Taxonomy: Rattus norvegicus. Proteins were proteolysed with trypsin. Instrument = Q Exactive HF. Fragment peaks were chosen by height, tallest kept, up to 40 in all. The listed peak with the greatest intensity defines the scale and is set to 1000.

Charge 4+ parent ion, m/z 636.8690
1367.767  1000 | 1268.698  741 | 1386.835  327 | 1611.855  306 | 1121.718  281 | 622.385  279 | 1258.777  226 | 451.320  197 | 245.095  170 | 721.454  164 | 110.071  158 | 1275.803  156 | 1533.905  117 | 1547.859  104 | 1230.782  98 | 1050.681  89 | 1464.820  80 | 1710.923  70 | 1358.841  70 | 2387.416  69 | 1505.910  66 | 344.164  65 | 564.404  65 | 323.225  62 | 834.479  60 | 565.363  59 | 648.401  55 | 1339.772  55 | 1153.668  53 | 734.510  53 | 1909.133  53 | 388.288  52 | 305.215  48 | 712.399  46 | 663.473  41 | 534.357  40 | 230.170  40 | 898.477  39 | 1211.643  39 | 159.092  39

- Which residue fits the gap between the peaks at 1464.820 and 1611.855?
  Gap: 147.035 | Match: methionine (M) with oxidation | Residue mass: 147.035

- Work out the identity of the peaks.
  245.10: internal PM[+15.9949], 305.22: whole tag, 344.16: internal VPM[+15.9949], 451.32: y1, 565.36: y2, 622.39: y3, 721.45: y4, 1153.67: b5, 1268.70: b6, 1339.77: a7, 1367.77: b7, 1464.82: b8, 1547.86: b9-CH4SO, 1611.86: b9, 1710.92: b10

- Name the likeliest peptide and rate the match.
    [+304.2071]-VK[+304.2071]DSDDVPM[+15.9949]VLVGNK[+304.2071] (prob. 99%)

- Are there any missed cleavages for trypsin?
  The number of missed sites is 1: after K2.

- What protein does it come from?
  GTPase HRas (Hras, P20171), residues 103 to 117 (other genes whose proteins hold it: 2).

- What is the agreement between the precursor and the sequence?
  The deviation from the calculated m/z of 636.8685 is +0.7 ppm.